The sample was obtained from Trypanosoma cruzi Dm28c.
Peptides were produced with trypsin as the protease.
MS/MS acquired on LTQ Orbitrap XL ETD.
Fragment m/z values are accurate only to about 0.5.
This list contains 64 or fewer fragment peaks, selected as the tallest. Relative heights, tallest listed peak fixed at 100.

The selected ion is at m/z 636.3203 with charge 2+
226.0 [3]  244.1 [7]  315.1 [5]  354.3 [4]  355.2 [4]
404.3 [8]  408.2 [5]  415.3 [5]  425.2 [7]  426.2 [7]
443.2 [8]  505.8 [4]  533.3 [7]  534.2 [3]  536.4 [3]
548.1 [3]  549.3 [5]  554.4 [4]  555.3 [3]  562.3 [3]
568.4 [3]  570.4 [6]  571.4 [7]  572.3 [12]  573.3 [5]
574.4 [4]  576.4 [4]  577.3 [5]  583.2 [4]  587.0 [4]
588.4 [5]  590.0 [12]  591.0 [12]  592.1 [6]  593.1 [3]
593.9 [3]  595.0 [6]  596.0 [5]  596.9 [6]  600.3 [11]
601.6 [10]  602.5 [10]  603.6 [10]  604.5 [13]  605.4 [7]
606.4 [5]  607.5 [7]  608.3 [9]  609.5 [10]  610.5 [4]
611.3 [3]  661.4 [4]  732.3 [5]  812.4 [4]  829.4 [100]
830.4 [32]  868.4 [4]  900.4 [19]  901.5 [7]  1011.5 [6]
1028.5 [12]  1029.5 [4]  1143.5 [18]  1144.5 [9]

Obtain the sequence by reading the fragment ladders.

Since the precursor at m/z 636.3203 has charge 2+, its neutral mass is 1270.626 Da.

From a start of water plus a proton (19.018), the y ions read from the C-terminal end:
y 404.3: +385.3 = a gap, not read here
y 533.3: +129.0 = E
y 661.4: +128.1 = K/Q
y 732.3: +70.9 = A
y 829.4: +97.1 = P
y 900.4: +71.0 = A
y 1028.5: +128.1 = K/Q
y 1143.5: +115.0 = D
Whole peptide (MH+) minus the last y ion: 128.1 = K/Q

From the N-terminus, the b series, with one proton (1.007) as its origin:
b2 244.1: +243.1 = a gap that could be D + K/Q, or E + N, or G + W, or R + S
b4 443.2: +199.1 = a gap that could be A + K/Q
b6 611.3: +168.1 = a gap that could be A + P
b8 868.4: +257.1 = a gap that could be A + W, or C(+57.02) + P, or E + K/Q, or R + T
From the last b ion to the whole peptide (MH+, less water): 385.2 = a gap, not read here

Sequence with mass gaps: (K/Q)D(K/Q)APA(K/Q)E[385.3].

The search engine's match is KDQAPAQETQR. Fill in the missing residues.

385.3: TQR, 385.207 by calculation
Calculated mass 1270.627 Da; observed 1270.626 Da.

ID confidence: high, 99%
Annotated peaks: b2-H2O 226.0, b2 244.1, b3-H2O 354.3, b3-NH3 355.2, y3 404.3, b4-H2O 425.2, b4-NH3 426.2, b4 443.2, y4 533.3, y4 iso1 534.2, y10^2 572.3, b6 611.3, y5 661.4, y6 732.3, y7-NH3 812.4, y7 829.4, y7 iso1 830.4, b8 868.4, y8 900.4, y8 iso1 901.5, y9-NH3 1011.5, y9 1028.5, y9 iso1 1029.5, y10 1143.5, y10 iso1 1144.5